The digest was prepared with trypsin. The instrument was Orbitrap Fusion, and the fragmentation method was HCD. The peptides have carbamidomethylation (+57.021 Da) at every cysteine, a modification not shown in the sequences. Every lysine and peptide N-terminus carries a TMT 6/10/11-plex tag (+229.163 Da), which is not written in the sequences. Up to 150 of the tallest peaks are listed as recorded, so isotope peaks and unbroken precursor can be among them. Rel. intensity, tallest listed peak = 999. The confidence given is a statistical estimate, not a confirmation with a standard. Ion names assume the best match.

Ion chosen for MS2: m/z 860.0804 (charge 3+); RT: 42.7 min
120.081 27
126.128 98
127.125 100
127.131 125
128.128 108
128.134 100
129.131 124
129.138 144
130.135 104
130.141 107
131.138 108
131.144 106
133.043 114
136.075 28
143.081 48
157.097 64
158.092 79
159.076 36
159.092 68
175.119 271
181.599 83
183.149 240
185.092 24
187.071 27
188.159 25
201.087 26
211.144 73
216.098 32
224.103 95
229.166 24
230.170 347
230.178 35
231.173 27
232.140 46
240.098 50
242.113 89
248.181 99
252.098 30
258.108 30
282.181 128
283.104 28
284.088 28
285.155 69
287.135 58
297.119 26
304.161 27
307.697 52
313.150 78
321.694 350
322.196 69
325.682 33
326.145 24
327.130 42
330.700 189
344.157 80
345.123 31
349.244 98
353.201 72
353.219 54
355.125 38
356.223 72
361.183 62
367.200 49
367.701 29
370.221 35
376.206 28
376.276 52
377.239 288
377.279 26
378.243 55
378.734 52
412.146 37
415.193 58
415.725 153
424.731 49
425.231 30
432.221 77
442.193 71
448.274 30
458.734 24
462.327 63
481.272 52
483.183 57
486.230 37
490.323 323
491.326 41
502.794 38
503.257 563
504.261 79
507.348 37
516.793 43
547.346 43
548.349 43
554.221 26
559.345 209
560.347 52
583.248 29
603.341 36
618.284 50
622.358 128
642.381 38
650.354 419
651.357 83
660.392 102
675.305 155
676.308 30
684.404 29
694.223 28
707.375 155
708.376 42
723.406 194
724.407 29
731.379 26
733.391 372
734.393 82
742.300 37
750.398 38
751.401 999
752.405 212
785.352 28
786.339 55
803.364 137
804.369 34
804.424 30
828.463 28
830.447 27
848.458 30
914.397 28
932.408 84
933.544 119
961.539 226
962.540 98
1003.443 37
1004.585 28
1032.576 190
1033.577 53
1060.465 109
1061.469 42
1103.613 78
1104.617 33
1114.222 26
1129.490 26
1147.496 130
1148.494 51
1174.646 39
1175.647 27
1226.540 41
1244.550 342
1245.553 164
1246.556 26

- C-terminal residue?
  Arginine, written R.

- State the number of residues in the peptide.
  Peptide length = 23 residues.

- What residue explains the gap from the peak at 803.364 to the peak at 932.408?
  It works out to 129.044, which fits glutamate (E) (residue mass 129.043).

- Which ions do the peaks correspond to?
  y1 (175.119) | y2 (304.161) | y3 (361.183) | y4 (432.221) | y5 (503.257) | y6 (618.284) | y7 (675.305) | y8 (803.364) | y9 (932.408) | y10 (1003.443) | y11 (1060.465) | y12 (1147.496) | y13 (1244.550) | b1 (377.239) | b2 (490.323) | b3 (650.354) | b4 (751.401) | b5 (848.458) | b6 (961.539) | b7 (1032.576) | b8 (1103.613) | b9 (1174.646) | y1-NH3 (158.092) | y2-NH3 (287.135) | y3-NH3 (344.157) | y4-NH3 (415.193) | y5-NH3 (486.230) | y8-H2O (785.352) | y8-NH3 (786.339) | y9-H2O (914.397) | y12-H2O (1129.490) | y13-H2O (1226.540) | b4-H2O (733.391) | b5-H2O (830.447) | a1 (349.244) | a2 (462.327) | a3 (622.358) | a4 (723.406) | a6 (933.544) | a7 (1004.585) | internal AA (143.081) | internal PS-CO (157.097) | internal DA-CO (159.076) | internal PL-CO (183.149) | internal PS (185.092) | internal DA (187.071) | internal AE (201.087) | internal PL (211.144) | internal SGA (216.098) | internal PSG-H2O (224.103) | internal EQ-H2O (240.098) | internal PSG (242.113) | internal EQ (258.108) | internal PLA (282.181) | internal PSGA (313.150) | internal CPS (345.123) | internal PLAA (353.219) | internal PSGAE (442.193) | immonium F (120.081) | immonium C(cam) (133.043) | cleaved tag (230.170) | reporter (126.128) | reporter (127.125) | reporter (127.131) | reporter (128.128) | reporter (128.134) | reporter (129.131) | reporter (129.138) | reporter (130.135) | reporter (130.141) | reporter (131.138) | reporter (131.144) | cleaved tag isotope (231.173) | b1 isotope (378.243) | b2 isotope (491.326) | y5 isotope (504.261) | b3 isotope (651.357) | y7 isotope (676.308) | a4 isotope (724.407) | b4-H2O isotope (734.393) | b4 isotope (752.405) | y8 isotope (804.369) | b6 isotope (962.540) | b7 isotope (1033.577) | y11 isotope (1061.469) | b8 isotope (1104.617) | y12 isotope (1148.494) | b9 isotope (1175.647) | y13 isotope (1245.553) | y13 2nd isotope (1246.556)

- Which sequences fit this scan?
  FLCTPLAAACPSGAEQGDAAGER
Estimated confidence: near certain

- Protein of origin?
  Neuronal pentraxin receptor (Nptxr, O35764), residues 93 to 115.

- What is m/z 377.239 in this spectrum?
  You are looking at b1 at m/z 377.239, which corresponds to the first residue (F), charge 1+.

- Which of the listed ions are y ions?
  y1, y2, y3, y4, y5, y6, y7, y8, y9, y10, y11, y12 and y13.